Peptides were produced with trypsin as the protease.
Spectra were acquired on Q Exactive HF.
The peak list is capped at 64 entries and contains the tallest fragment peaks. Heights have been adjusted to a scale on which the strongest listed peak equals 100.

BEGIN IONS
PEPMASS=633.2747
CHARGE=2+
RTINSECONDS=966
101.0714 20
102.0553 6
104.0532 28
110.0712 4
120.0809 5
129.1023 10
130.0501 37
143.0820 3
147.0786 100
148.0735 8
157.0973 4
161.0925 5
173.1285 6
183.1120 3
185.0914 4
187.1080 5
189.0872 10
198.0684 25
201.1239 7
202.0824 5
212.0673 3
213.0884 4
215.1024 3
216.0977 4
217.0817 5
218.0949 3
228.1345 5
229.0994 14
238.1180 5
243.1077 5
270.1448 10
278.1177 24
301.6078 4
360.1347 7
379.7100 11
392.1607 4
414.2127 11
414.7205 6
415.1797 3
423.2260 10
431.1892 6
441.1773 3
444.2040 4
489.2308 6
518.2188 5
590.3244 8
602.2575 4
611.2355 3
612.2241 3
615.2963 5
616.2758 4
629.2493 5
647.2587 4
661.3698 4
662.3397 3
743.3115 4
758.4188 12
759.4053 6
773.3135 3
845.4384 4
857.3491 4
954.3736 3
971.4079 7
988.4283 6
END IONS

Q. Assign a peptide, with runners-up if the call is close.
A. TSQNSELNNMQ
Match probability: 99%

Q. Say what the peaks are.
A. 101.07 is Q immonium, 102.06 is E immonium, 104.05 is M immonium, 130.05 is y1-NH3, 147.08 is y1, 161.09 is a2, 189.09 is b2, 202.08 is int(NS), 216.10 is int(SQ), 217.08 is int(SE), 228.13 is int(LN), 243.11 is int(QN), 278.12 is y2, 360.13 is int(NNM), 392.16 is y3, 431.19 is b4, 518.22 is b5, 602.26 is y5-NH3, 629.25 is b6-H2O, 647.26 is b6, 743.31 is b7-NH3, 857.35 is b8-NH3, 971.41 is b9-NH3, 988.43 is b9

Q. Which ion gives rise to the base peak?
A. That's y1 at m/z 147.0786, in other words the last residue (Q), charge 1+.

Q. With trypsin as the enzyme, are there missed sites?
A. There are none.

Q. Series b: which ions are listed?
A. b2, b4, b5, b6 and b9.

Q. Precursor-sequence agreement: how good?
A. Referenced to the computed m/z of 633.2750, the error is -0.4 ppm.